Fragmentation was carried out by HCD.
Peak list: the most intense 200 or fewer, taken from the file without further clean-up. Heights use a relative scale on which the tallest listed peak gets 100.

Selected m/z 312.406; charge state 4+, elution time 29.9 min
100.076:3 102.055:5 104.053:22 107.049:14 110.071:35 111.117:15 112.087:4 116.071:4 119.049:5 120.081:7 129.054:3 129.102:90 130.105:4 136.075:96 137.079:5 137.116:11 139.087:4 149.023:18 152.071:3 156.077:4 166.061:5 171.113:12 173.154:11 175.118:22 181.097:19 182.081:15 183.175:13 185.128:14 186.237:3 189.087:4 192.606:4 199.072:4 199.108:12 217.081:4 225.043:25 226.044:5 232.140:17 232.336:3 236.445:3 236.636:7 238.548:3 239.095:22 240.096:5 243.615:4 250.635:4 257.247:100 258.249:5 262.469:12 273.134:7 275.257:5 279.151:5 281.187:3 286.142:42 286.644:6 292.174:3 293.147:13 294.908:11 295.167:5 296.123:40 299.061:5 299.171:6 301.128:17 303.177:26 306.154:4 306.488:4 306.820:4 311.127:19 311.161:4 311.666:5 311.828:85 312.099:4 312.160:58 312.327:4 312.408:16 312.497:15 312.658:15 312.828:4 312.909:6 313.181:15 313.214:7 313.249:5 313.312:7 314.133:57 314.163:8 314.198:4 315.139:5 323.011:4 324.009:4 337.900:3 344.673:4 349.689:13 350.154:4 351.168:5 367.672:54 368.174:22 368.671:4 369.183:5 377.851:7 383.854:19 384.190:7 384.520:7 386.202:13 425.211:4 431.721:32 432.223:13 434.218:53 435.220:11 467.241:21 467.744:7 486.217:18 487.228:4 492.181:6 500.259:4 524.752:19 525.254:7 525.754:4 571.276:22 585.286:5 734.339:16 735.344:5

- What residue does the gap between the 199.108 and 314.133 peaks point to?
  Delta = 115.025; match: aspartate (D) (residue mass 115.027).

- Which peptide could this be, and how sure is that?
  PTDAKYHMQR
Confidence in the match: very strong

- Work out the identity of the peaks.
  136.075 -> imm(Y); 314.133 -> b3+; 367.672 -> y5++; 434.218 -> y3+; 286.142 -> y4++; 296.123 -> b3-H2O+; 110.071 -> imm(H); 431.721 -> y6++; 303.177 -> y2+; 571.276 -> y4+; 175.118 -> y1+; 104.053 -> imm(M); 368.174 -> y5++ isotope; 467.241 -> y7++; 181.097 -> b2-H2O+; 383.854 -> y9+++; 524.752 -> y8++; 301.128 -> internal YH; 734.339 -> y5+; 312.408 -> parent++++; 312.658 -> parent++++ isotope; 432.223 -> y6++ isotope; 171.113 -> a2+; 199.108 -> b2+; 435.220 -> y3+ isotope; 525.254 -> y8++ isotope; 384.190 -> y9+++ isotope; 467.744 -> y7++ isotope; 273.134 -> internal YH-CO; 312.909 -> parent++++ 2nd isotope; 286.644 -> y4++ isotope; 315.139 -> b3+ isotope; 735.344 -> y5+ isotope; 137.079 -> imm(Y) isotope; 217.081 -> internal TD; 189.087 -> internal TD-CO; 199.072 -> internal TD-H2O; 112.087 -> imm(R-NH3); 525.754 -> y8++ 2nd isotope; 500.259 -> internal AKYH

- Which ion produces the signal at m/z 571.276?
  That peak, m/z 571.276, is y4+: the last 4 residues (HMQR), charge 1+.

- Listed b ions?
  b2 and b3.